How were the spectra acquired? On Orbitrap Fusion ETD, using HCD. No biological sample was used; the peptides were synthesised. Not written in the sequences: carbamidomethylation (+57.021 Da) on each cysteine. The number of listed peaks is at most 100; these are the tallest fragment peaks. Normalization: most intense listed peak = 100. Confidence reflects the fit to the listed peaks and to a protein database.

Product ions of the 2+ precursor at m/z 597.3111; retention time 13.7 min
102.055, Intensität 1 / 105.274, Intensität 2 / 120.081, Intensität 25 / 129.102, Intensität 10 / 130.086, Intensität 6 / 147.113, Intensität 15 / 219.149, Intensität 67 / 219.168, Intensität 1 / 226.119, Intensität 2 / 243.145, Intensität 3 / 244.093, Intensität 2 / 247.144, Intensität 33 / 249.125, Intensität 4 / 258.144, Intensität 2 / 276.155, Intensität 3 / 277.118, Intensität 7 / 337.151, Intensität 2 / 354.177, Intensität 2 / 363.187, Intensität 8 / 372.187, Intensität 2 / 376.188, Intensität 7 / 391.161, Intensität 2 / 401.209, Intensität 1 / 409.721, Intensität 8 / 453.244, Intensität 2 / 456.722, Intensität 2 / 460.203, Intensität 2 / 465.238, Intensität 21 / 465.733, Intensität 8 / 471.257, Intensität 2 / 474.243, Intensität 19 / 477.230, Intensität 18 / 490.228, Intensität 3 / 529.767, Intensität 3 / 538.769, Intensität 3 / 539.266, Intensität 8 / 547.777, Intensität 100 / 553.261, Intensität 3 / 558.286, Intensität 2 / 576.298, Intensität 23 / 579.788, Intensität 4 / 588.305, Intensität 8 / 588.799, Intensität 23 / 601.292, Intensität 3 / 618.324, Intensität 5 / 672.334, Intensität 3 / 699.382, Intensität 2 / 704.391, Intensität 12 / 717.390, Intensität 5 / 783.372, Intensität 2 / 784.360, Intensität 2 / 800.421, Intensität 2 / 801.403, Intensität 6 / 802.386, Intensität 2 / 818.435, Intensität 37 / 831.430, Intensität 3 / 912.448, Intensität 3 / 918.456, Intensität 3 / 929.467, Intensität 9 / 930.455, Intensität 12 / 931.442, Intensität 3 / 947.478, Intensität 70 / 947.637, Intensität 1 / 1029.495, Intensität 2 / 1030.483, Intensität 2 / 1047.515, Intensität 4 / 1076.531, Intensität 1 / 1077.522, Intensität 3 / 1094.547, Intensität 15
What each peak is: y(1)+ +K (147.113) | y(2)+ +E (276.155) | y(3)+ +S (363.187) | y(4)+ +N (477.230) | y(5)+ +V (576.298) | y(6)+ +K (704.391) | y(7)+ +N (818.435) | y(7)++ (409.721) | y(8)+ +E (947.478) | y(8)++ (474.243) | y(9)+ +F (1094.547) | y(9)++ (547.777) | b(2)+ +VF (247.144) | b(3)+ +E (376.188) | b(4)+ +N (490.228) | b(5)+ +K (618.324) | b(6)+ +V (717.390) | b(7)+ +N (831.430) | b(9)+ +SE (1047.515) | y(1)-H2O+ (129.102) | y(1)-NH3+ (130.086) | y(2)-H2O+ (258.144) | y(4)-NH3+ (460.203) | y(5)-H2O+ (558.286) | y(7)-H2O+ (800.421) | y(7)-NH3+ (801.403) | y(7)-NH3++ (401.209) | y(8)-H2O+ (929.467) | y(8)-NH3+ (930.455) | y(8)-H2O++ (465.238) | y(8)-NH3++ (465.733) | y(9)-H2O+ (1076.531) | y(9)-NH3+ (1077.522) | y(9)-H2O++ (538.769) | y(9)-NH3++ (539.266) | b(5)-NH3+ (601.292) | b(6)-H2O+ (699.382) | b(9)-H2O+ (1029.495) | b(9)-NH3+ (1030.483) | a(2)+ (219.149) | prec-H2O++ (588.305) | prec-NH3++ (588.799) | NK internal (243.145) | EN internal (244.093) | FE-CO internal (249.125) | FE internal (277.118) | ENK-H2O internal (354.177) | ENK internal (372.187) | FEN internal (391.161) | ENKV internal (471.257) | E immonium (102.055) | F immonium (120.081)
Call: VFENKVNSEK (99%)
Formula: C52H84N14O18
Monoisotopic mass: 1192.6088 Da
Intensity explained: 94%
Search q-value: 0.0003
Stretches of unproven order: none